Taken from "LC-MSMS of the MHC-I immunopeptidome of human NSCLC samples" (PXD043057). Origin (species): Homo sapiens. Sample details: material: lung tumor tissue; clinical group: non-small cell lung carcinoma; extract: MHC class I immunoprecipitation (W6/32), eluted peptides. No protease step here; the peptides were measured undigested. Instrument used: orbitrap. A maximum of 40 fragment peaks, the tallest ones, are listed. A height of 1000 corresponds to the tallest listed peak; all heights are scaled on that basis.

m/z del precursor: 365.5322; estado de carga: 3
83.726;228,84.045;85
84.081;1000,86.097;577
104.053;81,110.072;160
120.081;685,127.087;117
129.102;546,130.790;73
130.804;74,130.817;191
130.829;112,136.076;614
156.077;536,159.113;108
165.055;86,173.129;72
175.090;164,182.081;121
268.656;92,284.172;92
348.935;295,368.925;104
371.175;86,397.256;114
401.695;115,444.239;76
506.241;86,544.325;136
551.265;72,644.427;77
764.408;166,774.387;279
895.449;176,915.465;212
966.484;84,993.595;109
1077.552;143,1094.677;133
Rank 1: KAMGYFLKH
ID confidence: 0.99
Formula: C52H79N13O11S; Calculated monoisotopic mass: 1093.5743 Da; Precursor mass error: +0.5 ppm; Explained intensity: 55%; Cleavages seen: 7 of 8; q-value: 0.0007; From protein: Lipopolysaccharide-responsive and beige-like anchor protein (LRBA, P50851); Location: 741-749; Protein's organism: Homo sapiens; Measured neutral mass: 1093.575 Da; Order taken from the database: G4-Y5
Assignments:
  156.08 y1
  284.17 y2
  397.26 y3
  544.33 y4
  764.41 y6
  895.45 y7
  966.48 y8
  551.27 b5
  371.18 b4-NH3
  84.08 K-NH3 immonium
  86.10 L/I immonium
  104.05 M immonium
  110.07 H immonium
  120.08 F immonium
  136.08 Y immonium